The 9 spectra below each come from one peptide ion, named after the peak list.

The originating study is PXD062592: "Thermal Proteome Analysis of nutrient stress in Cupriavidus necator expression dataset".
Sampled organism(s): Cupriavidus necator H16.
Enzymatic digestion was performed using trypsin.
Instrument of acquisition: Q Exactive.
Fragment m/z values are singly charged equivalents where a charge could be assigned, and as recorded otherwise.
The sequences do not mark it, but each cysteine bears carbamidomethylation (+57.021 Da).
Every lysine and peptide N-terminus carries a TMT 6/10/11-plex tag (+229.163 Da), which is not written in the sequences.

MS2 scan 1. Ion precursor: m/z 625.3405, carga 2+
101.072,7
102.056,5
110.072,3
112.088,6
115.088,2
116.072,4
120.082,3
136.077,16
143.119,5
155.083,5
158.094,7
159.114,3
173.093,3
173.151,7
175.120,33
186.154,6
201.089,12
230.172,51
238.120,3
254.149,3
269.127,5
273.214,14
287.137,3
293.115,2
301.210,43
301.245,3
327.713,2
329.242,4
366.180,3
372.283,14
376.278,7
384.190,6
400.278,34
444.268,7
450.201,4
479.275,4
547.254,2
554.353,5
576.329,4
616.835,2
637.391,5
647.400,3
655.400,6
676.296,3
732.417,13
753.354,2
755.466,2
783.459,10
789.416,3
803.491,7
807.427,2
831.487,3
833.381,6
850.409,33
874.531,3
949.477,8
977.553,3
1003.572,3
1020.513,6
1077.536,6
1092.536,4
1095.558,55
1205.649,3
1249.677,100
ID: AVPGTQYER - 0.99
Bond coverage: 7 of 8
Source protein: Carbohydrate-binding family V/XII (H16_A3358, Q0K6E4)
Labelled peaks:
- 101.07: imm. Q
- 102.06: imm. E
- 112.09: imm. R-NH3
- 136.08: imm. Y
- 158.09: y(1)-NH3
- 175.12: y(1)
- 230.17: cleaved tag
- 254.15: int(VPG)
- 273.21: a(1)
- 287.14: y(2)-NH3
- 301.21: b(1)
- 372.28: a(2)
- 384.19: int(PGTQ)
- 400.28: b(2)
- 450.20: y(3)-NH3
- 547.25: int(PGTQY)
- 554.35: b(4)
- 616.84: precursor-NH3++
- 637.39: b(5)-H2O
- 655.40: b(5)
- 676.30: int(PGTQYE)
- 753.35: y(6)
- 755.47: a(6)
- 783.46: b(6)
- 833.38: y(7)-NH3
- 850.41: y(7)
- 949.48: y(8)
- 1249.68: precursor

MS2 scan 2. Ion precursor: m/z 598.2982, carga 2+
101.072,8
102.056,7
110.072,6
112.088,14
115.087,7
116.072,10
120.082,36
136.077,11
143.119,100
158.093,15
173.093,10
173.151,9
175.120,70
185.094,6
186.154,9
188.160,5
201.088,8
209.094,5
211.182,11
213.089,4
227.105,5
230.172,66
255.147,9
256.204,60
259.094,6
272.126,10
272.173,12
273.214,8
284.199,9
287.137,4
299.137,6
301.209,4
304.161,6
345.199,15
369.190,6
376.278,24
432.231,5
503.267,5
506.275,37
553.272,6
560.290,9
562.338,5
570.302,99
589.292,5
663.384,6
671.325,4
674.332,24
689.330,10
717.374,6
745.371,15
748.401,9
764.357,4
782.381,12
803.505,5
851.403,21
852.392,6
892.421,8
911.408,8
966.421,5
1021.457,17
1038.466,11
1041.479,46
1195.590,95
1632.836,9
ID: DSAGNAFER - 0.99
Bond coverage: 8 of 8
Source protein: Biopolymer transport protein (exbD2, Q0K7W3)
Labelled peaks:
- 102.06: imm. E
- 112.09: imm. R-NH3
- 120.08: imm. F
- 158.09: y(1)-NH3
- 175.12: y(1)
- 230.17: cleaved tag
- 287.14: y(2)-NH3
- 304.16: y(2)
- 345.20: b(1)
- 432.23: b(2)
- 503.27: b(3)
- 560.29: b(4)
- 589.29: precursor-H2O++
- 674.33: b(5)
- 717.37: a(6)
- 745.37: b(6)
- 851.40: y(8)
- 1195.59: precursor

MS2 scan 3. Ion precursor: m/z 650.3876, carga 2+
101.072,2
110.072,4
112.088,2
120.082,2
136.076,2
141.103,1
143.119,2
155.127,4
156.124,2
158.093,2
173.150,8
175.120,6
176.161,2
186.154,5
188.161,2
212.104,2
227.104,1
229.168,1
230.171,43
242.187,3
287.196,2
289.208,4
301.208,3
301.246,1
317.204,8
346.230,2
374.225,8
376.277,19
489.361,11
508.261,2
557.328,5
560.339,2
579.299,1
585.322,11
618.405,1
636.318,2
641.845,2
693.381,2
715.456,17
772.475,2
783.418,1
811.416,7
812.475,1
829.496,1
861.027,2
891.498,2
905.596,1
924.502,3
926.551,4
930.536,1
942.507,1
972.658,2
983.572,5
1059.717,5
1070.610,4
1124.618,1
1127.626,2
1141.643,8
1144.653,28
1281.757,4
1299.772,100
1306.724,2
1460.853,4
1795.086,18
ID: SGPNPELK - 0.99
Bond coverage: 7 of 7
Source protein: Flippase-like domain-containing protein (H16_A2892, Q0K7Q3)
Labelled peaks:
- 230.17: cleaved tag
- 289.21: a(1)
- 317.20: b(1)
- 346.23: a(2)
- 374.23: b(2)
- 376.28: y(1)
- 489.36: y(2)
- 557.33: a(4)
- 585.32: b(4)
- 618.41: y(3)
- 715.46: y(4)
- 783.42: a(6)
- 811.42: b(6)
- 812.48: y(5)-NH3
- 829.50: y(5)
- 924.50: b(7)
- 926.55: y(6)
- 983.57: y(7)
- 1299.77: precursor

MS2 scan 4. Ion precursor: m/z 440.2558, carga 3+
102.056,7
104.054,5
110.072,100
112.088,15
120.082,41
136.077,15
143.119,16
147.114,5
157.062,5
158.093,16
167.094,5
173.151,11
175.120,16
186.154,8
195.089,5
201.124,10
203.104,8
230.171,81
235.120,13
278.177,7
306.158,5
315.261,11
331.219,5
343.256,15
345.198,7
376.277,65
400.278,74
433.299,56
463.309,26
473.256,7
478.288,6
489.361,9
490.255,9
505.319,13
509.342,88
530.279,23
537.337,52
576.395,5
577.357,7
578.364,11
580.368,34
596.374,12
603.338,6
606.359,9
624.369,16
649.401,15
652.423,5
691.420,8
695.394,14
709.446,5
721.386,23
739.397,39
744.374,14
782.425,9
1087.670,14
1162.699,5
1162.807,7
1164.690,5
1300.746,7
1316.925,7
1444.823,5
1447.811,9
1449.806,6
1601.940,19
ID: IGHSDFGK - 0.99
Bond coverage: 7 of 7
Source protein: Aspartate--tRNA(Asp/Asn) ligase (aspS, Q0KEG8)
Labelled peaks:
- 110.07: imm. H
- 120.08: imm. F
- 167.09: int(GH-CO)
- 195.09: int(GH)
- 230.17: cleaved tag
- 315.26: a(1)
- 343.26: b(1)
- 376.28: y(1)
- 400.28: b(2)
- 433.30: y(2)
- 509.34: a(3)
- 537.34: b(3)
- 580.37: y(3)
- 596.37: a(4)
- 606.36: b(4)-H2O
- 624.37: b(4)
- 695.39: y(4)
- 721.39: b(5)-H2O
- 739.40: b(5)
- 782.43: y(5)

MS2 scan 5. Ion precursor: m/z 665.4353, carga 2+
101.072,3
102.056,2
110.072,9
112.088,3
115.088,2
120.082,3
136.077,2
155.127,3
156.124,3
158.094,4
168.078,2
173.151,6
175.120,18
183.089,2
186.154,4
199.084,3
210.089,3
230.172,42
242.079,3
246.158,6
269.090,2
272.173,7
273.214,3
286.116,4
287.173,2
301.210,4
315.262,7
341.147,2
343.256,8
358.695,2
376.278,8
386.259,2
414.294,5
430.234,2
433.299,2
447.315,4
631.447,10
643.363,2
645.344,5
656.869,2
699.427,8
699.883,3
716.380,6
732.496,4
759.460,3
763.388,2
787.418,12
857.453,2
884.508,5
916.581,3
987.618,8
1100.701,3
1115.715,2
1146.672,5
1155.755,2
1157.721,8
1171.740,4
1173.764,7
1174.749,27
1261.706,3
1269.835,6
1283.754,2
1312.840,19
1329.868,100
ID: IAGLDVKR - 0.95
Bond coverage: 4 of 7
Source protein: Chaperone protein DnaK (dnaK, Q0K757)
Labelled peaks:
- 112.09: imm. R-NH3
- 158.09: y(1)-NH3
- 175.12: y(1)
- 230.17: cleaved tag
- 315.26: a(1)
- 343.26: b(1)
- 414.29: b(2)
- 631.45: y(3)
- 699.43: b(5)
- 916.58: y(6)
- 987.62: y(7)
- 1155.76: b(7)
- 1329.87: precursor

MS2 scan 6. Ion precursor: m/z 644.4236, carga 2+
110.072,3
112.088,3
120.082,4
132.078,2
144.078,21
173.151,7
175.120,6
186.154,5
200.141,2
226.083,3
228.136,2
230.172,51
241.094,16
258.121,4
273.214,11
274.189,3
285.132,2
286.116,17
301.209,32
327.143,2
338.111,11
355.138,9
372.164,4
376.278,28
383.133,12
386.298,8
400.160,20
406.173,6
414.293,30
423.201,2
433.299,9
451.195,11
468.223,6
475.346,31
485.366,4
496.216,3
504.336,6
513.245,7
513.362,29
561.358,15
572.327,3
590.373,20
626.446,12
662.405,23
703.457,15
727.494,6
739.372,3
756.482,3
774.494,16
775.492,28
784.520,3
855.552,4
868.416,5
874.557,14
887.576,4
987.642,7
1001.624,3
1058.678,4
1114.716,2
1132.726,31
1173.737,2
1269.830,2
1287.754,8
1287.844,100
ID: AIVITGAGK - 0.99
Bond coverage: 8 of 8
Source protein: 3-hydroxyacyl-CoA dehydrogenase (H16_A1526, Q0KBG3)
Labelled peaks:
- 230.17: cleaved tag
- 273.21: a(1)
- 301.21: b(1)
- 376.28: y(1)
- 386.30: a(2)
- 414.29: b(2)
- 433.30: y(2)
- 485.37: a(3)
- 504.34: y(3)
- 513.36: b(3)
- 561.36: y(4)
- 626.45: b(4)
- 662.41: y(5)
- 727.49: b(5)
- 775.49: y(6)
- 784.52: b(6)
- 855.55: b(7)
- 874.56: y(7)
- 987.64: y(8)
- 1287.84: precursor

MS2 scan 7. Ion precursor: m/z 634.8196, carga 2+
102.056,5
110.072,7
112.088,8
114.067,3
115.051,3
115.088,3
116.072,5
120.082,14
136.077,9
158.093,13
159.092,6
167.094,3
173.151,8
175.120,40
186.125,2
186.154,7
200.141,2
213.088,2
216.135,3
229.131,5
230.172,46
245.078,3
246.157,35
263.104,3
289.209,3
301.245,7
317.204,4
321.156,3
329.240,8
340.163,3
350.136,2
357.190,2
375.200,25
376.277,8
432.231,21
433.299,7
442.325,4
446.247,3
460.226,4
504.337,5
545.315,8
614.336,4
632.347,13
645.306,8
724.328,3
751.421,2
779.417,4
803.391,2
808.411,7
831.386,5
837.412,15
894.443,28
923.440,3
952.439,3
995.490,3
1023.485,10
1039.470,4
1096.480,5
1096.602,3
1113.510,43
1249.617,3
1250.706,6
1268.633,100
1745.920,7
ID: SDLSFDEAR - 0.99
Bond coverage: 8 of 8
Source protein: Acyl-[acyl-carrier-protein]--UDP-N-acetylglucosamine O-acyltransferase (lpxA, Q0KA28)
Labelled peaks:
- 102.06: imm. E
- 112.09: imm. R-NH3
- 120.08: imm. F
- 158.09: y(1)-NH3
- 175.12: y(1)
- 229.13: y(2)-NH3
- 230.17: cleaved tag
- 246.16: y(2)
- 289.21: a(1)
- 317.20: b(1)
- 350.14: int(SFD)
- 357.19: y(3)-H2O
- 375.20: y(3)
- 432.23: b(2)
- 545.32: b(3)
- 614.34: b(4)-H2O
- 632.35: b(4)
- 724.33: y(6)
- 751.42: a(5)
- 779.42: b(5)
- 837.41: y(7)
- 894.44: b(6)
- 952.44: y(8)
- 995.49: a(7)
- 1023.49: b(7)
- 1268.63: precursor

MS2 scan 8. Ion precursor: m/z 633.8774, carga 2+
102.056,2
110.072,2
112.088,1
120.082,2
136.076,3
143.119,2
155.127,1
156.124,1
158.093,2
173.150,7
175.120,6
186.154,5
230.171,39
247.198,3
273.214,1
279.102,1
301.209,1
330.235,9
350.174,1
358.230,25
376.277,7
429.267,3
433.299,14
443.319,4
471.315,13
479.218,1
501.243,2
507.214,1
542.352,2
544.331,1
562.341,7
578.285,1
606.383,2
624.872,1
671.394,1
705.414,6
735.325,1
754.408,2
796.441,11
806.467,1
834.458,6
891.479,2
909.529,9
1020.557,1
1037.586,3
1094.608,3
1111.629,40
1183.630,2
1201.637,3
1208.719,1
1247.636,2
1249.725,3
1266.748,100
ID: QLYAEGK - 0.95
Bond coverage: 5 of 6
Source protein: Phosphogluconate dehydratase (edd2, Q0JY25)
Labelled peaks:
- 102.06: imm. E
- 136.08: imm. Y
- 230.17: cleaved tag
- 330.24: a(1)
- 358.23: b(1)
- 376.28: y(1)
- 433.30: y(2)
- 443.32: a(2)
- 471.32: b(2)
- 544.33: y(3)-H2O
- 562.34: y(3)
- 606.38: a(3)
- 624.87: precursor-H2O++
- 705.41: b(4)
- 796.44: y(5)
- 806.47: a(5)
- 834.46: b(5)
- 891.48: b(6)
- 909.53: y(6)
- 1266.75: precursor

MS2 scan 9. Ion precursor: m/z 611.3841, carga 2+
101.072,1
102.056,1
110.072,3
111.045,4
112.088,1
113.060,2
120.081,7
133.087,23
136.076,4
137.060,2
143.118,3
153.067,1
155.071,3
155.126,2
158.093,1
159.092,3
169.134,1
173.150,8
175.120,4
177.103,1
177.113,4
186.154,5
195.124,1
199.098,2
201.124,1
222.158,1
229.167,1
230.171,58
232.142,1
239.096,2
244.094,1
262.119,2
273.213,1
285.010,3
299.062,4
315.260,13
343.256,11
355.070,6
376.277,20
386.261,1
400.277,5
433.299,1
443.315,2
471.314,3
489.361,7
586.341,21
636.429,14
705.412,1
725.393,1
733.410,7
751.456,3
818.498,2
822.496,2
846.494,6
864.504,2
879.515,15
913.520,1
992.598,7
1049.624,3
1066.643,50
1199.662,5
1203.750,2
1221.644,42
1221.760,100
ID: IGADFLK - 0.99
Bond coverage: 6 of 6
Source protein: Aminotransferase (tyrB1, Q0KCH9)
Labelled peaks:
- 120.08: imm. F
- 230.17: cleaved tag
- 244.09: int(GAD)
- 315.26: a(1)
- 343.26: b(1)
- 376.28: y(1)
- 400.28: b(2)
- 443.32: a(3)
- 471.31: b(3)
- 489.36: y(2)
- 586.34: b(4)
- 636.43: y(3)
- 705.41: a(5)
- 733.41: b(5)
- 751.46: y(4)
- 818.50: a(6)
- 822.50: y(5)
- 846.49: b(6)
- 879.52: y(6)
- 1221.76: precursor